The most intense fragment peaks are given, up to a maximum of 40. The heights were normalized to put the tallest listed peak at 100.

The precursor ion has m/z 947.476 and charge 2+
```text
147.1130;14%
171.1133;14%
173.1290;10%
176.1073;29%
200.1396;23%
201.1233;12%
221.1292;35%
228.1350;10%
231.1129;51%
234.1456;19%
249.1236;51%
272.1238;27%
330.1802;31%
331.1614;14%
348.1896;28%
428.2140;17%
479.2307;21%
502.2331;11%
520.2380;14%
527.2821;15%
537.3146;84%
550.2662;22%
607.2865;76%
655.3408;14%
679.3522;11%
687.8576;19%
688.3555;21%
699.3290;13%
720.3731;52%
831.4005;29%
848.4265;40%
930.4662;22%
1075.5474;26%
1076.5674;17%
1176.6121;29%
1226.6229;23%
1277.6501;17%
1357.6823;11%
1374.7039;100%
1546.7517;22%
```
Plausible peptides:
- FTVGDPTTQVQIGAMNSK (high)
Modified residues: none; Monoisotopic mass: 1892.9302 Da; Share of listed intensity explained: 85%; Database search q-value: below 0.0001; Observed mass: 1892.937 Da; Order not shown by the fragments: F1-T2, G4-D5, Q9-V10
Fragment annotation:
```text
147.1130;14% y1
171.1133;14% int. IG
173.1290;10% int. TV-CO
176.1073;29% unassigned
200.1396;23% int. QV-CO
201.1233;12% int. TV
221.1292;35% a2
228.1350;10% int. QV
231.1129;51% b2-H2O
234.1456;19% y2
249.1236;51% b2
272.1238;27% int. VGD
330.1802;31% b3-H2O
331.1614;14% y3-NH3
348.1896;28% b3
428.2140;17% int. PTTQ
479.2307;21% y4
502.2331;11% b5-H2O
520.2380;14% b5
527.2821;15% int. PTTQV
537.3146;84% unassigned
550.2662;22% y5
607.2865;76% y6
655.3408;14% int. PTTQVQ
679.3522;11% y13-NH3^2
687.8576;19% y13^2
688.3555;21% y13^2 iso1
699.3290;13% unassigned
720.3731;52% y7
831.4005;29% y8-NH3
848.4265;40% y8
930.4662;22% y9-NH3
1075.5474;26% y10
1076.5674;17% unassigned
1176.6121;29% y11
1226.6229;23% unassigned
1277.6501;17% y12
1357.6823;11% y13-NH3
1374.7039;100% y13
1546.7517;22% b15
```

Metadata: The sample was digested using trypsin. Fragmentation technique: HCD.